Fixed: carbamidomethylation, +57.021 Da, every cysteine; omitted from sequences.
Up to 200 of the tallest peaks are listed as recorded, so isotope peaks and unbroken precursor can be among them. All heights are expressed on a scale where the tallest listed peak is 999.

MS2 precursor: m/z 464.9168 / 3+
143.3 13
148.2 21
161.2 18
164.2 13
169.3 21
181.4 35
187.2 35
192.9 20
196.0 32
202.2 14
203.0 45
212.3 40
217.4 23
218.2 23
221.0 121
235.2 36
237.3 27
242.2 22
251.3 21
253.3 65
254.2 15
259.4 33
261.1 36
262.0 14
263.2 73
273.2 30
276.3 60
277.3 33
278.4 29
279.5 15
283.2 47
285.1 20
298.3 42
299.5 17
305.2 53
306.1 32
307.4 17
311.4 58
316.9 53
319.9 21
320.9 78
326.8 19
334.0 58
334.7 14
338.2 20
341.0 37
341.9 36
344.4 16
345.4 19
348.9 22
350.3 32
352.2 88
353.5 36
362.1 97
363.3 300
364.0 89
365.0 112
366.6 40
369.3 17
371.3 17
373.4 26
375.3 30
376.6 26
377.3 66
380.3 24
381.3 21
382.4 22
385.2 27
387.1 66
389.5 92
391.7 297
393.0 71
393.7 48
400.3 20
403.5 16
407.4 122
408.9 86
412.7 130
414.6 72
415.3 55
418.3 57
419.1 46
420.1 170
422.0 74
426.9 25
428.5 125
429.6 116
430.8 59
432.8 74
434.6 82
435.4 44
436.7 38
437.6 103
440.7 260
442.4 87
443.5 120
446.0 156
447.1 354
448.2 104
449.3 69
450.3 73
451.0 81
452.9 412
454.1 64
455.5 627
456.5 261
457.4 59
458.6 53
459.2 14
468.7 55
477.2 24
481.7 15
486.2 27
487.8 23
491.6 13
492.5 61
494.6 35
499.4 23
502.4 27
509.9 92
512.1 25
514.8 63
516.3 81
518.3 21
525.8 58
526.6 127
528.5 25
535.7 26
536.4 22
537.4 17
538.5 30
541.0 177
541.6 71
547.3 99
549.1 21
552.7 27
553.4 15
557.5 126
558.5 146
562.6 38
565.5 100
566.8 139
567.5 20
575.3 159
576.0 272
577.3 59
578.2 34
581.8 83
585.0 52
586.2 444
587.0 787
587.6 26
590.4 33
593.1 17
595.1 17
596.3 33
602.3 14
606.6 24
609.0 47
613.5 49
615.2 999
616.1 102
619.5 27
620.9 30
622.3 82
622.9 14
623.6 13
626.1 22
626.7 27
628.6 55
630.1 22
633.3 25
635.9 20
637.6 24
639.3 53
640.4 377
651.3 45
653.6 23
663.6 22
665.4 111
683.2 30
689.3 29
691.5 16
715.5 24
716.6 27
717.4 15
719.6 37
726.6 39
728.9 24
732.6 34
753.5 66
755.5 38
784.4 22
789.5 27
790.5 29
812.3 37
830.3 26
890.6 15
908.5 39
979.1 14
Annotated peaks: y12²⁺ (615.2), y11²⁺ (587.0), b9²⁺ (455.5), y6 (640.4), y11³⁺ (391.7), y8²⁺ (446.0), y10²⁺ (558.5), b2 (221.0), b11²⁺ (547.3), y9²⁺ (509.9), b6-H2O or y6-H2O (622.3)
Candidates:
* YGGPQHIVGSPFK[Label:13C(6)] (prob. 0.99)
Chemical formula: C59[13C]6H95N17O17
Precursor error: -0.5 ppm
Share of listed intensity explained: 26%
Bonds covered: 8 of 12
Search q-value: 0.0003
Residues whose order the peaks leave open: H6-I7, V8-G9, S10-P11, F12-K13

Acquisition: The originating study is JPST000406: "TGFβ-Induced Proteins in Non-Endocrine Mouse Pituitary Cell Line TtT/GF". Sample origin: Mus musculus. TtT/GF cells SILAC-labelled (light Arg/Lys vs 13C6 Arg/Lys); vehicle (light) mixed with TGFβ or SB431542 (heavy) samples; proteins fractionated into about 24 fractions; LC-MS/MS on LTQ Orbitrap. Sample details: strain: TtT/GF; material: cultured cells; silac mix: vehicle (light) and SB431542 TGFβ receptor I inhibitor (heavy); fraction: fraction 15. Protein digestion was performed with trypsin. The mass spectrometer was LTQ Orbitrap. Expect fragment mass errors of up to 0.5 m/z.